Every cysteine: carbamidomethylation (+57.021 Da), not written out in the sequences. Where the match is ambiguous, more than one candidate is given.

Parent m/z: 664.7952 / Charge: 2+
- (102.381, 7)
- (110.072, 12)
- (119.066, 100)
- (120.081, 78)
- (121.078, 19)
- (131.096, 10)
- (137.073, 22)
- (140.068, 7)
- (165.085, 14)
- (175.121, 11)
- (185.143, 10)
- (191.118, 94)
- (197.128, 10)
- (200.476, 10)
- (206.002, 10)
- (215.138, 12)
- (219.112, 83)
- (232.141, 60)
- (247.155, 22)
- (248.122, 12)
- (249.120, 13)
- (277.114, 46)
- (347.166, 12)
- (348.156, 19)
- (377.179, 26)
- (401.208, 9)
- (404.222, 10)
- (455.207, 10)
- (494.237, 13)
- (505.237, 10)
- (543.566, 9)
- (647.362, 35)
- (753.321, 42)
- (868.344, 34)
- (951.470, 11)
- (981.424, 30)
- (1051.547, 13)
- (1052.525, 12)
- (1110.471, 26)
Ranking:
1. AFELDGSDFN(+0.98)GR - 0.99
Modified residues: deamidation on N10
Monoisotopic mass: 1327.5681 Da
Matched intensity: 51%
Assignments: 120.081 -> imm(F); 175.121 -> y1; 191.118 -> a2; 219.112 -> b2; 232.141 -> y2; 347.166 -> y3; 348.156 -> b3; 494.237 -> y4; 753.321 -> y7; 868.344 -> y8; 981.424 -> y9; 1110.471 -> y10

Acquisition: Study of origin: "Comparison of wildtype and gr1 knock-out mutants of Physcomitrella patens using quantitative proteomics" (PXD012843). Species sampled: Physcomitrium patens. Conditions of this sample: material: protonema; treatment: high light; time: 1 h; mixed genotypes: wild type background (plastid roGFP2 sensor line) and gr1 knockout. The protein sample was treated with trypsin for digestion. Fragmentation was carried out by HCD, with Q Exactive as the instrument.